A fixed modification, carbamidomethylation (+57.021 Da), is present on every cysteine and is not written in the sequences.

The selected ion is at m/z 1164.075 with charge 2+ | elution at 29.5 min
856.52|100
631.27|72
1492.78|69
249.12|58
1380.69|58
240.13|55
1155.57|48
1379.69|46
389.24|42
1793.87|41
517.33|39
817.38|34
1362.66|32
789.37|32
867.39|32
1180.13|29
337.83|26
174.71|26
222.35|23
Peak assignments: y3 +LEK 389.24 | y4 +K 517.33 | y11 1379.69 | y12 +I 1492.78 | y15 +DSV 1793.87 | y11-NH3 1362.66 | b5-H2O 631.27 | b7-H2O 817.38 | a2 249.12 | parent-NH3 2+ 1155.57 | y11 isotope 1380.69
Best candidate: EFEKDSVINQNNYTQKLEK, probability 90%
Modifications: none
Elemental formula: C101H159N27O36
Calculated monoisotopic mass: 2326.1441 Da
Matched intensity: 63%
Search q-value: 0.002
Protein's organism: Flavobacterium johnsoniae
Order not fixed by the main ion series: E1-K4, D5-V7, N9-Q15, L17-K19

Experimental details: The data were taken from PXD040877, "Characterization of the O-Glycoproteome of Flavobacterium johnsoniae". The sample originates from Flavobacterium johnsoniae UW101. Sample conditions: strain: UW101; extract: SDS-PAGE gel bands, trypsin digest. Digestion of the proteins employed trypsin. Data were collected on Orbitrap Fusion Lumos.